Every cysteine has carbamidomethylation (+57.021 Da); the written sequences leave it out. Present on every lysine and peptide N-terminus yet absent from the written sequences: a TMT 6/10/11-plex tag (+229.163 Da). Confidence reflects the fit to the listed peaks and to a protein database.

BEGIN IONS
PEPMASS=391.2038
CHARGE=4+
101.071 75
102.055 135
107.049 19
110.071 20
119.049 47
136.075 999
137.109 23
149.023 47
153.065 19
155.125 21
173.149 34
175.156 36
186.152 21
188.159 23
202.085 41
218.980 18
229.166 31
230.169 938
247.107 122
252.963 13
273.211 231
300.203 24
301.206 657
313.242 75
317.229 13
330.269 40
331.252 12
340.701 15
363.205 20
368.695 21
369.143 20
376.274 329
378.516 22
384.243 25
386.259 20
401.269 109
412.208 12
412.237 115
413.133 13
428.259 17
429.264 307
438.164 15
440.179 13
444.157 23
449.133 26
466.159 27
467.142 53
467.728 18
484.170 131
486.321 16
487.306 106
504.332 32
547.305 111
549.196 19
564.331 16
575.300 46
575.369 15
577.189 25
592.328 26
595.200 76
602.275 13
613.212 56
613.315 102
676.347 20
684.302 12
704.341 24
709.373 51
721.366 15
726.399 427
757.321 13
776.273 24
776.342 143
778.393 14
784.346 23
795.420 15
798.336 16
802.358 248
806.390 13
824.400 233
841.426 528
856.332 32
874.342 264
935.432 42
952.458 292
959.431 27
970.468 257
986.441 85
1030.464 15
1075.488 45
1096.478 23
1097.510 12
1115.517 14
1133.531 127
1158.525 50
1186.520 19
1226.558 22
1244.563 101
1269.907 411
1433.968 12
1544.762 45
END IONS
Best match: AQYEDIAQK and a calcium ion in place of two protons (+37.947 Da), position not fixed by the fragments
Probability correct: 0.90
Protein: Keratin, type II cytoskeletal 1 (KRT1, P04264)
Position in protein: 356-364
Species: Homo sapiens
Observed mass: 1560.786 Da
Peak annotations:
mz,ion
376.274,y1
504.332,y2
575.369,y3
841.426,y5
970.468,y6
1133.531,y7
301.206,b1
429.264,b2
592.328,b3
721.366,b4
874.342,b5
1186.520,b8
486.321,y2-H2O
487.306,y2-NH3
824.400,y5-NH3
412.208,y5-H2O++
952.458,y6-H2O
1115.517,y7-H2O
1244.563,y8-NH3
412.237,b2-NH3
575.300,b3-NH3
704.341,b4-NH3
856.332,b5-H2O
273.211,a1
401.269,a2
564.331,a3
1158.525,a8
466.159,internal-D[+37.9469]IAQ
467.142,internal-ED[+37.9469]IA
101.071,immonium Q
102.055,immonium E
136.075,immonium Y
230.169,intact tag

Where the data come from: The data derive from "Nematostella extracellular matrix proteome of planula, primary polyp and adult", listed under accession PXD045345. This sample is of Nematostella vectensis origin. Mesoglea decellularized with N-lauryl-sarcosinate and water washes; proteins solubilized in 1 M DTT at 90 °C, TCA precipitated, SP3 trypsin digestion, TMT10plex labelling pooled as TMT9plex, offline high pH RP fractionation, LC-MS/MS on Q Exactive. The sample: material: decellularized mesoglea (extracellular matrix). Enzyme used for proteolysis: trypsin. MS instrument: Q Exactive.